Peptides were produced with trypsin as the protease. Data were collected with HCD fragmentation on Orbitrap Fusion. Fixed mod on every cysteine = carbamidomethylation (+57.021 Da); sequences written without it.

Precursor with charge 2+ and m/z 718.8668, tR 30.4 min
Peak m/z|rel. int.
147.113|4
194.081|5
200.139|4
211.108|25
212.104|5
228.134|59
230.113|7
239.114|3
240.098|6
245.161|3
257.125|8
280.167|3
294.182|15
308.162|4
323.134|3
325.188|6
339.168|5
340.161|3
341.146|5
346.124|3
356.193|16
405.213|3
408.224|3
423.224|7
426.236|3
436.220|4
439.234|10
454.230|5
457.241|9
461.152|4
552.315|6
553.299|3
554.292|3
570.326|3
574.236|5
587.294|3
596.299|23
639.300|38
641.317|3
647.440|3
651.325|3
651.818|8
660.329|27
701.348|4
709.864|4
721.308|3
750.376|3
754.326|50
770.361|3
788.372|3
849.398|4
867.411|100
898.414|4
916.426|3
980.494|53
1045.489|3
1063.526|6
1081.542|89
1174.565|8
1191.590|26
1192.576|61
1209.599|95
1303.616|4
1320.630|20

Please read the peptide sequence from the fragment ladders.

Since the precursor at m/z 718.8668 has charge 2+, its neutral mass is 1435.719 Da.

The y series goes from the C-terminus, and its starting value is water plus a proton (19.018):
y1 147.113: +128.095 = K
y2 294.182: +147.069 = F
y3 423.224: +129.042 = E
y5 639.300: +216.076 = a gap, perhaps D + T, or E + S
y6 754.326: +115.026 = D
y7 867.411: +113.085 = L/I
y8 980.494: +113.083 = L/I
y9 1081.542: +101.048 = T
y10 1209.599: +128.057 = Q
Step from the last y ion to MH+: 227.13 = a gap, perhaps A + R, or L/I + N, or Q + V

b ladder from the N-terminus, baseline proton = 1.007:
b2 228.134: +227.127 = a gap, perhaps A + R, or L/I + N, or Q + V
b3 356.193: +128.059 = Q
b4 457.241: +101.048 = T
b5 570.326: +113.085 = L/I

Partial sequence: {227.127}QTLLD{216.076}EFK. Any L could be I.

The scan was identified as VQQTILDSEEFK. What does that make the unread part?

VQ weighs 227.127, for the gap of 227.127.
SE weighs 216.075, for the gap of 216.076.
The whole peptide comes to 1435.719 Da, against 1435.719 measured.

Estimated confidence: very high
Peak labels:
867.411  y7
1209.599  y10
1081.542  y9
1192.576  y10-17
228.134  b2
980.494  y8
754.326  y6
639.300  y5
660.329  y11-18^2
1191.590  y10-18
211.108  b2-17
596.299  y10-18^2
1320.630  y11-17
356.193  b3
294.182  y2
439.234  b4-18
457.241  b4
257.125  QQ internal
423.224  y3
230.113  QT internal
1063.526  y9-18
552.315  b5-18
212.104  QT-18 internal
339.168  b3-17
709.864  precursor-18^2
147.113  y1
461.152  DSEE internal
200.139  a2
849.398  y7-18
405.213  y3-18
570.326  b5
553.299  b5-17
346.124  SEE internal